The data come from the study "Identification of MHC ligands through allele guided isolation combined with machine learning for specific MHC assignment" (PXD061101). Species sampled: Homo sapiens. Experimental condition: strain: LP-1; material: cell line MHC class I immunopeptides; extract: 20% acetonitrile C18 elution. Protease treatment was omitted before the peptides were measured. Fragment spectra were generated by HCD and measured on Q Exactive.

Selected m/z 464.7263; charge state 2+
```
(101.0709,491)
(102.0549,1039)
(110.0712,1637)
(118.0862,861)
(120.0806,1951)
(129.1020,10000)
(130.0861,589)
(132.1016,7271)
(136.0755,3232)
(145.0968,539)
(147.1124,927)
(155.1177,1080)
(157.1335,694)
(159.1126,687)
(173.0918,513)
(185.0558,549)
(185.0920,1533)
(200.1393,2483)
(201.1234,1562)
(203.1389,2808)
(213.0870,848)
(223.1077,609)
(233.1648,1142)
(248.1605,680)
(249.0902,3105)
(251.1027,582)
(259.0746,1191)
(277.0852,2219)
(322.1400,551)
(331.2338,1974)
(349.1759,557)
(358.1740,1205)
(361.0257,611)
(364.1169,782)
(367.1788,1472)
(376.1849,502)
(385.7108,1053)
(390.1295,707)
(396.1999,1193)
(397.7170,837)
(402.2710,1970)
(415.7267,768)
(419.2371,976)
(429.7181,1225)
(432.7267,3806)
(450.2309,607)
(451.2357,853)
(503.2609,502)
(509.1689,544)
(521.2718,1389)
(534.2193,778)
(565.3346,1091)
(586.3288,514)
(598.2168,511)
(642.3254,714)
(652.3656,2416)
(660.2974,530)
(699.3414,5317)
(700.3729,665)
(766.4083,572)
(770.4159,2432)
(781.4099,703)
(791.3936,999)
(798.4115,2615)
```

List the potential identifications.
M[Oxidation]ESYAKAL [99%]

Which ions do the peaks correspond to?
{"102.0549": "E immonium", "132.1016": "y1", "136.0755": "Y immonium", "203.1389": "y2", "213.0870": "b2-CH4SO", "249.0902": "a2", "259.0746": "b2-H2O", "277.0852": "b2", "322.1400": "SYA internal", "331.2338": "y3", "364.1169": "b3", "402.2710": "y4", "432.7267": "p-CH4SO++", "450.2309": "SYAK internal", "509.1689": "b4-H2O", "534.2193": "b5-CH4SO", "565.3346": "y5", "598.2168": "b5", "652.3656": "y6", "781.4099": "y7"}

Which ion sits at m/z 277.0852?
m/z 277.0852 is labelled b2, which refers to the first 2 residues (ME), charge 1+.

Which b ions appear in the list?
b2, b3 and b5.

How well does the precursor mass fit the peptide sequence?
The m/z calculates to 464.7259, so the error is +0.9 ppm.